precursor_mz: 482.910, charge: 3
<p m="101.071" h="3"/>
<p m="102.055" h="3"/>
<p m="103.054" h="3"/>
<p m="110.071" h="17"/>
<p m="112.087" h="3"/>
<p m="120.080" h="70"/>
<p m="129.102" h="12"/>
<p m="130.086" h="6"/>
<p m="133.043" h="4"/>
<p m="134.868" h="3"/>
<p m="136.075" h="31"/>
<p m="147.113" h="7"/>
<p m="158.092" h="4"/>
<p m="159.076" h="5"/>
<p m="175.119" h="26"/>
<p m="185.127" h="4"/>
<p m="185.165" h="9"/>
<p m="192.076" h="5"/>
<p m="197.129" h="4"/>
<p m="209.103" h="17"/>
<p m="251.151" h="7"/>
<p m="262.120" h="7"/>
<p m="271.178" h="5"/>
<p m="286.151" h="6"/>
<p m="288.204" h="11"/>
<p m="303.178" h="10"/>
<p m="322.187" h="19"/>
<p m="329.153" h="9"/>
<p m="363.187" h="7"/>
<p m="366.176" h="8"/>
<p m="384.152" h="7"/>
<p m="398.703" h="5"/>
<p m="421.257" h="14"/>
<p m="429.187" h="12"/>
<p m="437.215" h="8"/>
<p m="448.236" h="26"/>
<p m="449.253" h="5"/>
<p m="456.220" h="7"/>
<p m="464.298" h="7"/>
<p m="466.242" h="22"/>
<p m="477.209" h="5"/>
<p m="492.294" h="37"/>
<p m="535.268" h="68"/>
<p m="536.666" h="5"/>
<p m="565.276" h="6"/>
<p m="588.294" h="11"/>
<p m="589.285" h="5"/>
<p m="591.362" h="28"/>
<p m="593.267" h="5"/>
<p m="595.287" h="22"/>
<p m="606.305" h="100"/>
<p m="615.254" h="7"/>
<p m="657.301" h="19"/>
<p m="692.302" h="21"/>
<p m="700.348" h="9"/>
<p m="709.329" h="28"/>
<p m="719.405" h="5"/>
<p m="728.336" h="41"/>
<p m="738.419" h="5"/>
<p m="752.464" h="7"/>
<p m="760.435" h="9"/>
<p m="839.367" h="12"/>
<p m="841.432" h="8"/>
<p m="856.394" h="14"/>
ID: YQHLDALASC[Carbamidomethyl]IR
Probability correct: 0.99
Not ruled out: none in contention
Mods: carbamidomethylation on C10; Bonds covered: 8 of 11; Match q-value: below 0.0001; Organism: Toxoplasma gondii; Measured neutral mass: 1445.708 Da; Order taken from the database: Y1-H3, L4-D5
Fragment annotation:
<p m="101.071" h="3"/> = Imm-Q
<p m="102.055" h="3"/> = unassigned
<p m="103.054" h="3"/> = unassigned
<p m="110.071" h="17"/> = Imm-H
<p m="112.087" h="3"/> = Imm-R-NH3
<p m="120.080" h="70"/> = unassigned
<p m="129.102" h="12"/> = unassigned
<p m="130.086" h="6"/> = unassigned
<p m="133.043" h="4"/> = Imm-C(cam)
<p m="134.868" h="3"/> = unassigned
<p m="136.075" h="31"/> = Imm-Y
<p m="147.113" h="7"/> = unassigned
<p m="158.092" h="4"/> = y1-NH3
<p m="159.076" h="5"/> = int AS
<p m="175.119" h="26"/> = y1
<p m="185.127" h="4"/> = int AL
<p m="185.165" h="9"/> = unassigned
<p m="192.076" h="5"/> = unassigned
<p m="197.129" h="4"/> = unassigned
<p m="209.103" h="17"/> = unassigned
<p m="251.151" h="7"/> = int HL
<p m="262.120" h="7"/> = unassigned
<p m="271.178" h="5"/> = y2-NH3
<p m="286.151" h="6"/> = unassigned
<p m="288.204" h="11"/> = y2
<p m="303.178" h="10"/> = unassigned
<p m="322.187" h="19"/> = unassigned
<p m="329.153" h="9"/> = b5++
<p m="363.187" h="7"/> = unassigned
<p m="366.176" h="8"/> = int HLD
<p m="384.152" h="7"/> = unassigned
<p m="398.703" h="5"/> = unassigned
<p m="421.257" h="14"/> = unassigned
<p m="429.187" h="12"/> = b3
<p m="437.215" h="8"/> = int HLDA
<p m="448.236" h="26"/> = y3
<p m="449.253" h="5"/> = unassigned
<p m="456.220" h="7"/> = unassigned
<p m="464.298" h="7"/> = unassigned
<p m="466.242" h="22"/> = unassigned
<p m="477.209" h="5"/> = unassigned
<p m="492.294" h="37"/> = unassigned
<p m="535.268" h="68"/> = y4
<p m="536.666" h="5"/> = unassigned
<p m="565.276" h="6"/> = unassigned
<p m="588.294" h="11"/> = y5-H2O
<p m="589.285" h="5"/> = y5-NH3
<p m="591.362" h="28"/> = unassigned
<p m="593.267" h="5"/> = unassigned
<p m="595.287" h="22"/> = unassigned
<p m="606.305" h="100"/> = y5
<p m="615.254" h="7"/> = unassigned
<p m="657.301" h="19"/> = b5
<p m="692.302" h="21"/> = unassigned
<p m="700.348" h="9"/> = a6
<p m="709.329" h="28"/> = unassigned
<p m="719.405" h="5"/> = unassigned
<p m="728.336" h="41"/> = b6
<p m="738.419" h="5"/> = unassigned
<p m="752.464" h="7"/> = unassigned
<p m="760.435" h="9"/> = unassigned
<p m="839.367" h="12"/> = unassigned
<p m="841.432" h="8"/> = b7
<p m="856.394" h="14"/> = unassigned

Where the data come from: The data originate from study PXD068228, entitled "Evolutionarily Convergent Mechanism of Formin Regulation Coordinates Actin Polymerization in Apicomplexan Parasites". The sample is from Toxoplasma gondii ME49. Conditions of this sample: strain: ME49; extract: in-gel tryptic digest. Proteins were proteolysed with trypsin. The instrument was Orbitrap Eclipse.